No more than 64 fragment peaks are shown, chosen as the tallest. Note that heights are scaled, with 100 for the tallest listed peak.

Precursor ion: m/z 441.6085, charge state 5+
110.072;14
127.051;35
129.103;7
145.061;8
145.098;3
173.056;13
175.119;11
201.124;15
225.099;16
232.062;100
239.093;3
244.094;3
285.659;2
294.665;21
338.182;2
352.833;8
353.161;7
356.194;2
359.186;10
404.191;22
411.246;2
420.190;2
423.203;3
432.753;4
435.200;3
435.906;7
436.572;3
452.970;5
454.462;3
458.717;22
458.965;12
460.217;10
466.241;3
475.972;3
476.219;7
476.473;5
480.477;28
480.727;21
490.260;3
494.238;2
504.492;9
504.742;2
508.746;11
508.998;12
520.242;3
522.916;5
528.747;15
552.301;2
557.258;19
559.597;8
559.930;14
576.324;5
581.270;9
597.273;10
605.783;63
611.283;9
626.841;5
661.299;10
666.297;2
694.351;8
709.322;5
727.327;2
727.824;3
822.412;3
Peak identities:
175.119  y1
294.665  y4++
359.186  y5++
460.217  y7++
528.747  y8++
352.833  y8+++
557.258  y9++
605.783  y10++
404.191  y10+++
727.327  y12++
522.916  y13+++
611.283  y15+++
173.056  b2
285.659  y4-H2O++
597.273  y10-NH3++
661.299  y11-NH3++
145.061  a2
338.182  int LSH
466.241  int LSHQ
494.238  int HQLD
110.072  H immonium
727.824  y12++ M+1
Possible peptides:
1. GDLSHQLDQPGHSDEQRER, confident, 99%
Formula: C88H138N32O35
Mass error: +2.7 ppm
Explained intensity: 38%
Species: Homo sapiens
Measured neutral mass: 2203.006 Da
Residues whose order the peaks leave open: G1-D2, L3-S4, H5-Q6, D8-Q9, S13-D14, Q16-E18

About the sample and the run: Sample: Homo sapiens. Peptide fragmentation: HCD.